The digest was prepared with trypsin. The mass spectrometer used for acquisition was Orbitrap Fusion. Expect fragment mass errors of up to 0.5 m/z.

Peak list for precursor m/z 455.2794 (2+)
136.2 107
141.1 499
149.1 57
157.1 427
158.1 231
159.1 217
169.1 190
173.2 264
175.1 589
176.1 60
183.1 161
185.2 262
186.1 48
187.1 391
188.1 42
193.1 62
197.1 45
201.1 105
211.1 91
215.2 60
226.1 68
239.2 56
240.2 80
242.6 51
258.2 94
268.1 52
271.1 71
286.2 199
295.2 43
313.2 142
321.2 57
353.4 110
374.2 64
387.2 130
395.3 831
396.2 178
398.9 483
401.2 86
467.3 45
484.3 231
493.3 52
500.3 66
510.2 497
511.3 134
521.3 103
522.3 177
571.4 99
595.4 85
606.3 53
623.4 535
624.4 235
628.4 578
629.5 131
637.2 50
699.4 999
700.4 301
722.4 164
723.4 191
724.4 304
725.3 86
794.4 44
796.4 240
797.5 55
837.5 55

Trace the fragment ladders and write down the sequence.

The precursor sits at m/z 455.2794 with charge 2+, so the neutral mass is 908.544 Da.

y ions: C-terminus first, starting mass water plus a proton (19.018):
y1 175.1: +156.1 = R
y3 387.2: +212.1 = perhaps D + P, or L/I + V (order unknown)
y4 484.3: +97.1 = P
y5 571.4: +87.1 = S
y6 628.4: +57.0 = G
y7 699.4: +71.0 = A
y8 796.4: +97.0 = P
From the last y ion to the intact peptide (MH+): 113.2 = L/I

Putting the steps together: LPAGSP[gap 212.1]R. This is not a full sequence. L is written for L/I.

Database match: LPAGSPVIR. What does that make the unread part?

Gap 212.1 -> VI (212.152)
The whole peptide comes to 908.544 Da, against 908.544 measured.

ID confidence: 99%
Fragment assignments: [(699.4, "y7+"), (175.1, "y1+"), (628.4, "y6+"), (398.9, "y8++"), (157.1, "y1-H2O+"), (700.4, "y7+ isotope"), (796.4, "y8+"), (484.3, "y4+"), (286.2, "y5++"), (183.1, "a2+"), (629.5, "y6+ isotope"), (387.2, "y3+"), (571.4, "y5+"), (211.1, "b2+"), (271.1, "y2-NH3+"), (193.1, "b2-H2O+"), (321.2, "b4-H2O+"), (797.5, "y8+ isotope"), (242.6, "y4++"), (467.3, "y4-NH3+")]